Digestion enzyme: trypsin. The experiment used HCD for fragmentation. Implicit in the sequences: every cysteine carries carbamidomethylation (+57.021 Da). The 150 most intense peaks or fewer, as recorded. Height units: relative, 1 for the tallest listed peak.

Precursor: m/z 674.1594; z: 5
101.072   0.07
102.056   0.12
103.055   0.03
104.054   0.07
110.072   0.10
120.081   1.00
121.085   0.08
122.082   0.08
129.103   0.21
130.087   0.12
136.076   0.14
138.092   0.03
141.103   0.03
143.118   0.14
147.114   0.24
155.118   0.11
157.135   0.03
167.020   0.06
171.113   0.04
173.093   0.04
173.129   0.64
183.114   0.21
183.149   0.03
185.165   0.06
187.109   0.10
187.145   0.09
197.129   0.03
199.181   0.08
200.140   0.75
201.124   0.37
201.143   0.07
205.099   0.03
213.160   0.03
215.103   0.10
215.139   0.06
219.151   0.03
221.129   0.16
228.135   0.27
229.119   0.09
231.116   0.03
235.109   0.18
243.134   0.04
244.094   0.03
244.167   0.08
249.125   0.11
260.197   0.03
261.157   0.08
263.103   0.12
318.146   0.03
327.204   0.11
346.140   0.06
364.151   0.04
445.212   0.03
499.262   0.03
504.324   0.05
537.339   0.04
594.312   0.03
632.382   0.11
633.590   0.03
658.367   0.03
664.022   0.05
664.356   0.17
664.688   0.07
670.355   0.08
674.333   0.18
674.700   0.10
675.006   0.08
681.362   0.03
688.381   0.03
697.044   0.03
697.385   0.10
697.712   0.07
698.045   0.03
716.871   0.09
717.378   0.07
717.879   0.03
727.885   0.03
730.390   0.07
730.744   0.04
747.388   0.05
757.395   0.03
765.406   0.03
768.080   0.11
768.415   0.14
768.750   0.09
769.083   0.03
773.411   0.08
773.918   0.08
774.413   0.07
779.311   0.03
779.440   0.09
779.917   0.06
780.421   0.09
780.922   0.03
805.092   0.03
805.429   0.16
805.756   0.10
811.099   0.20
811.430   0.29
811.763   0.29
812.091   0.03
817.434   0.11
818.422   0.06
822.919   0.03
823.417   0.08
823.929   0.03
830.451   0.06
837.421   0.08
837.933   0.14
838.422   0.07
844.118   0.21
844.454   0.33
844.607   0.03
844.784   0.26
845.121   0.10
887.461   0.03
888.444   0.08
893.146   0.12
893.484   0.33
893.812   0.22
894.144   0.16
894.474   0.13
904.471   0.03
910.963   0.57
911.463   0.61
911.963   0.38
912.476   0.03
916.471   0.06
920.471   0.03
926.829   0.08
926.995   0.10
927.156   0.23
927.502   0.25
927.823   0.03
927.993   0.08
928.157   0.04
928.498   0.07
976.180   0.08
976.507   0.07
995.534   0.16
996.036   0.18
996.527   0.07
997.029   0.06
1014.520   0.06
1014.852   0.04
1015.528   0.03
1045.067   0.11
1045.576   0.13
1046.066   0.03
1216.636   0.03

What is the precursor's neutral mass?
Result 3365.761 Da; calc: (m/z − 1.00728) × 5.

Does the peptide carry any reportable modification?
No, none.

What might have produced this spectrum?
NLVDFTFVENVVHGHILAAEQLSRDSTLGGK - high, 99%

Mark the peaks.
Imm-Q	101.072
Imm-E	102.056
Imm-H	110.072
Imm-F	120.081
Imm-F 13C	121.085
y1-H2O+	129.103
y1-NH3+	130.087
y1+	147.114
y2-NH3+	187.109
a2+	200.140
a2+ 13C	201.143
b2+	228.135
y3+	261.157
b3+	327.204
int(DFT-H2O)	346.140
int(DFT)	364.151
y19+++	664.022
y13++	681.362
y20+++	697.044
y14++	716.871
y14++ 13C	717.378
y14++ 13C2	717.879
y22+++	768.080
y22+++ 13C	768.415
y22+++ 13C2	768.750
y22+++ 13C3	769.083
y15++	773.411
y15++ 13C	773.918
y15++ 13C2	774.413
y23+++	811.099
y23+++ 13C	811.430
y23+++ 13C2	811.763
y23+++ 13C3	812.091
b7+	837.421
b7+ 13C	838.422
y24+++	844.118
y24+++ 13C	844.454
y24+++ 13C2	844.784
y24+++ 13C3	845.121
y25+++	893.146
y25+++ 13C	893.484
y25+++ 13C2	893.812
y25+++ 13C3	894.144
y9+	920.471
y26+++	926.829
y18++	926.995
y26+++ 13C	927.156
y19++	995.534
y19++ 13C	996.036
y20++	1045.067
y20++ 13C	1045.576